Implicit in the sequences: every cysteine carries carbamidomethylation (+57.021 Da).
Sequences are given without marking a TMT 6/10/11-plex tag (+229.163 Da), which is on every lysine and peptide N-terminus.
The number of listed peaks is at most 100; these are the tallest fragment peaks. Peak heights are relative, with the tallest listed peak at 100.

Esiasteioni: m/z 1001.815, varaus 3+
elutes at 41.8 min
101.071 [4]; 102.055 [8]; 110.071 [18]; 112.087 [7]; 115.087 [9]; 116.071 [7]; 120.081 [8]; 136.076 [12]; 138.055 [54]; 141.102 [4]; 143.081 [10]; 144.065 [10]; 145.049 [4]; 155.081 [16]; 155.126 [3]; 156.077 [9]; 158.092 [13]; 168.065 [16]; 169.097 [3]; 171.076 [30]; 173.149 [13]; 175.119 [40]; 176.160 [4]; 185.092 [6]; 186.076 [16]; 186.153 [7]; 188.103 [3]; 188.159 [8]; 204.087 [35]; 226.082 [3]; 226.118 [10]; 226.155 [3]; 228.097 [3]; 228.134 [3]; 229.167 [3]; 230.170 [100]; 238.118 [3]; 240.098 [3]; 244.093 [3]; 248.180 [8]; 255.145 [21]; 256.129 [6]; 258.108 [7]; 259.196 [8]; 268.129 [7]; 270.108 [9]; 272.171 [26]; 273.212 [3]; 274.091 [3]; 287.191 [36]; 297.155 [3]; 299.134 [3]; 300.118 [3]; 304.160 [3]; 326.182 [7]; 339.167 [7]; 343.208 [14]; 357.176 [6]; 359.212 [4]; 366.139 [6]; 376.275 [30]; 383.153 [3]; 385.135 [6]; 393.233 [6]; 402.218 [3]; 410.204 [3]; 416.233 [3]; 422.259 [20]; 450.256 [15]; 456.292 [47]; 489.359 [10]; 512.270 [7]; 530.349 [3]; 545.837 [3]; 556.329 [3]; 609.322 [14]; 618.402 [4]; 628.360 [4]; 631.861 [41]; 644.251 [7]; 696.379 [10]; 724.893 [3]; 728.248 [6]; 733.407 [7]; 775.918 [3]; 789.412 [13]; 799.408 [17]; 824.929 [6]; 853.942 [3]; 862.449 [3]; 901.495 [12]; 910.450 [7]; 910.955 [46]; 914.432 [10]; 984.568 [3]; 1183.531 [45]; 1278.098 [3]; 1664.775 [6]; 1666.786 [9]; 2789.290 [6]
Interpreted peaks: y1 (175.119), y2 (272.171), y3 (343.208), y4 (456.292), y7 (799.408), y8 (914.432), y11 (1183.531), b1 (287.191), b2 (450.256), b5 (733.407), b6++ (545.837), b8++ (631.861), b9++ (696.379), b10++ (724.893), b11++ (789.412), b12++ (824.929), b14++ (910.955), y1-NH3 (158.092), y2-NH3 (255.145), y3-NH3 (326.182), a1 (259.196), a2 (422.259), GEA-H2O internal (240.098), AGD internal (244.093), GEA internal (258.108), GDP internal (270.108), DPGD internal (385.135), E immonium (102.055), R-NH3 immonium (112.087), Y immonium (136.076), intact tag (230.170)
Ranking:
  GYP(ox)GLKGDEGEAGDPGDDNNDIAPR	moderate

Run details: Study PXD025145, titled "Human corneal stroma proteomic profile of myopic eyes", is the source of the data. The origin of the sample is Homo sapiens. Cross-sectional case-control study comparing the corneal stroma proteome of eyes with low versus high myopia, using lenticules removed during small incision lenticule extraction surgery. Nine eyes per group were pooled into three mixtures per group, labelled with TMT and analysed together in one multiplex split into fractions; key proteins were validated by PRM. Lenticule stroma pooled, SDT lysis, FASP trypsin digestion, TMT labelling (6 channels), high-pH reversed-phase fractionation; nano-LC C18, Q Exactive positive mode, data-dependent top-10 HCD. Recorded for this sample: run type: fraction series; material: corneal stroma tissue (surgical lenticule); clinical group: myopia; tmt channels: low myopia (3 pools) and high myopia (3 pools); fraction: fraction 2. Enzymatic digestion was performed using trypsin. Data were collected with HCD fragmentation on Q Exactive.